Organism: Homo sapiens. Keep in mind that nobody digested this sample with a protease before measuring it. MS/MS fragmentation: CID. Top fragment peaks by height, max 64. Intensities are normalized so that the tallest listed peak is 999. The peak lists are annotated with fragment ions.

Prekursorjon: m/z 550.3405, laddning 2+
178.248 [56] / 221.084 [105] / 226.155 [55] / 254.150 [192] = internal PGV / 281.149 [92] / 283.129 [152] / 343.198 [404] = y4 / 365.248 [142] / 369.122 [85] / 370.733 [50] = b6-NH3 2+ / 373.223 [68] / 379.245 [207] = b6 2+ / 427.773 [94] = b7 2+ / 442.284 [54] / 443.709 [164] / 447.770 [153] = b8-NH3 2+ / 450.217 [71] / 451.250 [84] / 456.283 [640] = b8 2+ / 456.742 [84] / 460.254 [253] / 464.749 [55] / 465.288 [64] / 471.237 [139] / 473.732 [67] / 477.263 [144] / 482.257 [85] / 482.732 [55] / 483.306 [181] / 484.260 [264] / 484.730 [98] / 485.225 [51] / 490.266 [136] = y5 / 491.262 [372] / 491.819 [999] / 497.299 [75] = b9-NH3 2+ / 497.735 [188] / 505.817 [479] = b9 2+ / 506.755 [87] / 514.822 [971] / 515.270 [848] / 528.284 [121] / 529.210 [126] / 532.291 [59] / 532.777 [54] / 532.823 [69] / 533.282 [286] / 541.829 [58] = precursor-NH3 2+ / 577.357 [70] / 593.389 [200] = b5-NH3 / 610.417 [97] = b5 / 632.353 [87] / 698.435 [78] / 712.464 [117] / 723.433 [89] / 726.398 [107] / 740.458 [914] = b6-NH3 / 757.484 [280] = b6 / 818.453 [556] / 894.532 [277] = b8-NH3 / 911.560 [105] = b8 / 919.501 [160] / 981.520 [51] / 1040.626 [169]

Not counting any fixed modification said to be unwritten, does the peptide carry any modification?
None.

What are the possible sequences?
RRLALFPGVA - high, 99%

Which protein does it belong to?
Protein disulfide-isomerase A3 (PDIA3, P30101), residues 4 to 13.